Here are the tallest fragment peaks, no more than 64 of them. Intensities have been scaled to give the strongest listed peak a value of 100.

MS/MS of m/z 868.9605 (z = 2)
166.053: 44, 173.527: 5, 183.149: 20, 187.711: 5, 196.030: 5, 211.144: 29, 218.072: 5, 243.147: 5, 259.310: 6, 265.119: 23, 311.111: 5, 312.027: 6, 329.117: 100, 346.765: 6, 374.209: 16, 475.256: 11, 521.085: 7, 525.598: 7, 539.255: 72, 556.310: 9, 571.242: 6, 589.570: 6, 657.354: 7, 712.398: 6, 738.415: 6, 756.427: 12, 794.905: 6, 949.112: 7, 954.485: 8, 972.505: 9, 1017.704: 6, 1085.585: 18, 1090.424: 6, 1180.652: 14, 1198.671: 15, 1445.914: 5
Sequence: IGKEQTVSELLPIYM[+15.9949]
Chance of being right: 99%
Could also be: none
Mods: oxidation on M15 | Explained intensity: 79% | Backbone bonds with an ion: 8 of 14 | Organism: Caenorhabditis elegans | Measured neutral mass: 1735.906 Da
Peak labels: y1 = 166.053; int(LP-CO) = 183.149; int(LP) = 211.144; y2-CH4SO = 265.119; y2 = 329.117; int(PIY) = 374.209; y4-CH4SO = 475.256; y4 = 539.255; b5 = 556.310; b6 = 657.354; b7-H2O = 738.415; b7 = 756.427; b9-H2O = 954.485; b9 = 972.505; b10 = 1085.585; b11-H2O = 1180.652; b11 = 1198.671

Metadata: The analysed material came from Caenorhabditis elegans. Conditions of this sample: strain: syp-4::ha(ie29); gfp::cosa-1(meIs8); genotype: HA-tagged SYP-4, GFP-tagged COSA-1; material: meiotic nuclei from germline; time: young adult (48 hours after L1); medium: peptone-enriched nematode growth medium with E. coli OP50; treatment: bait: anti-HA antibody (SYP-4::HA); extract: anti-HA immunoprecipitation, in-gel digestion. Proteins were digested with chymotrypsin.